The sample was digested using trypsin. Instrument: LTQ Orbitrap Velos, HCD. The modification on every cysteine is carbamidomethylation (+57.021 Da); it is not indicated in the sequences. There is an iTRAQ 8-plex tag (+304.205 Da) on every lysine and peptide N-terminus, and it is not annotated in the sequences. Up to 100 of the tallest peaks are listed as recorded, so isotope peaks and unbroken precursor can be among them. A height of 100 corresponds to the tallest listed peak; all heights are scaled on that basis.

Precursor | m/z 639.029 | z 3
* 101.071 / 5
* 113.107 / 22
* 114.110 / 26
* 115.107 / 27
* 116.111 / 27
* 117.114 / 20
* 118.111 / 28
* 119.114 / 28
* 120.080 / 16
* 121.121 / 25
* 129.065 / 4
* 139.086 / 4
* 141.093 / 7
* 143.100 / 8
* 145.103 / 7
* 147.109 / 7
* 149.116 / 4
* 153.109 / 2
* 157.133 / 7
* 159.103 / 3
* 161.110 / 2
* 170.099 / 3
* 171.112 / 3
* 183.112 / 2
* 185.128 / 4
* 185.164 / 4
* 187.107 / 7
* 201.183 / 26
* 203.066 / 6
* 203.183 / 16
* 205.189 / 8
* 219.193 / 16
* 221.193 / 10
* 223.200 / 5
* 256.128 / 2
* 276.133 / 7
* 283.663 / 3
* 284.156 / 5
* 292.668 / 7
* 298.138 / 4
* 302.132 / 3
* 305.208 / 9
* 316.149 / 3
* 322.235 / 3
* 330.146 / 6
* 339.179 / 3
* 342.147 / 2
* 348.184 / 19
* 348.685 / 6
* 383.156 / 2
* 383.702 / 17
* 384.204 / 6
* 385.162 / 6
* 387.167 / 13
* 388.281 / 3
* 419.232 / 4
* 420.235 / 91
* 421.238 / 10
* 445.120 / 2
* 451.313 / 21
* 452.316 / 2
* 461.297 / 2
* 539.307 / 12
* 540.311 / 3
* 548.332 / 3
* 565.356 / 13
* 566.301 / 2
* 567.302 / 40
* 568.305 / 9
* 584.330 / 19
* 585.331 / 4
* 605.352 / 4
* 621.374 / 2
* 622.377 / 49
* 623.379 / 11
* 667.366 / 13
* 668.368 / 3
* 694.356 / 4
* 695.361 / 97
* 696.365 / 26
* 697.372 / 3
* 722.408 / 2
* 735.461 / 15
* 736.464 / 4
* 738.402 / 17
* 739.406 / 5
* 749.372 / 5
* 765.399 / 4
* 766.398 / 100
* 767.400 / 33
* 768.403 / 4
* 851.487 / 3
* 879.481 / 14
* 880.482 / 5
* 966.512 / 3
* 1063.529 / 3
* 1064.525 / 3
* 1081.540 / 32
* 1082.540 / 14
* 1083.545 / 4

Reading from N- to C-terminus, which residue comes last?
K, that is, lysine.

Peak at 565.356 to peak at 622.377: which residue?
Taking the difference yields 57.021, in agreement with glycine (G), residue mass 57.021.

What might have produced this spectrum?
1. DFQAISDVIGNK | 99%

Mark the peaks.
y1 +K (451.31); y2 +N (565.36); y3 +G (622.38); y4 +I (735.46); b1 +D (420.24); b2 +F (567.30); b3 +Q (695.36); b4 +A (766.40); b5 +I (879.48); b6 +S (966.51); b7 +D (1081.54); y2-NH3 (548.33); y3-NH3 (605.35); b4-NH3 (749.37); b7-H2O (1063.53); a2 (539.31); a3 (667.37); a4 (738.40); a5 (851.49); int. AI-CO (157.13); int. IG (171.11); int. AI (185.13); int. SD (203.07); int. FQ (276.13); int. ISD-H2O (298.14); int. SDV (302.13); int. ISD (316.15); imm Q (101.07); intact tag (305.21); tag reporter (113.11); tag reporter (114.11); tag reporter (115.11); tag reporter (116.11); tag reporter (117.11); tag reporter (118.11); tag reporter (119.11); tag reporter (121.12); b1 isotope (421.24); y1 isotope (452.32); a2 isotope (540.31); b2 isotope (568.31); y3 isotope (623.38); a3 isotope (668.37); b3 isotope (696.37); b3 2nd isotope (697.37); y4 isotope (736.46); a4 isotope (739.41); b4 isotope (767.40); b4 2nd isotope (768.40); b5 isotope (880.48); b7-H2O isotope (1064.53); b7 isotope (1082.54); b7 2nd isotope (1083.55)

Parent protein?
REST corepressor 1 (Predicted), isoform CRA_b (Rcor1_predicted, A6KBP7, Rattus norvegicus), residues 300 to 311 (other genes whose proteins hold it: 1).

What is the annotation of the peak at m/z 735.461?
m/z 735.461 is identified as y4, representing the last 4 residues (IGNK), charge 1+.